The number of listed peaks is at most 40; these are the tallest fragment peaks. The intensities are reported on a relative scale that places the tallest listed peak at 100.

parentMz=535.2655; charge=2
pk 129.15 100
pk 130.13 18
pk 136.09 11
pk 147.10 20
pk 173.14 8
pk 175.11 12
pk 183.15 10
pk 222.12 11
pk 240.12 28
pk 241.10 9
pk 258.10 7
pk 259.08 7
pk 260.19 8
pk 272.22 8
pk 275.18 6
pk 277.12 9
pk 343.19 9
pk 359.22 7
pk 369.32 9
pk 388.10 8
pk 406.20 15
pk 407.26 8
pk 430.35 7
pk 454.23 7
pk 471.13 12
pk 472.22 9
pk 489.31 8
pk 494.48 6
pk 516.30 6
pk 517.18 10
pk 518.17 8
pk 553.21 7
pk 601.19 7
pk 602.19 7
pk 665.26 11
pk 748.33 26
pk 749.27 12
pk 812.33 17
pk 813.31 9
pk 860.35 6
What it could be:
* KM[Oxidation]MEQMKK, probability 0.40
* KMQEM[Oxidation]MKK, probability 0.30
* KM[Oxidation]QEMMKK, probability 0.10
* EKFEEM[Oxidation]IK, probability 0.05
Observed mass: 1068.516 Da
Marked peaks (top candidate): y1-H2O 129.15 | y1 147.10 | y2 275.18 | y3-H2O 388.10 | y3 406.20 | y7^2 471.13 | y4-H2O 516.30 | y4-NH3 517.18

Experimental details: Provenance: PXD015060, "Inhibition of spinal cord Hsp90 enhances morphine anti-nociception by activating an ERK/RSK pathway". Taxonomy: Mus musculus. Sample details: material: spinal cord lysate; extract: SDS-PAGE gel slice, in-gel trypsin digest. The mass spectrometer used for acquisition was Orbitrap Fusion Lumos. Expect fragment mass errors of up to 0.5 m/z.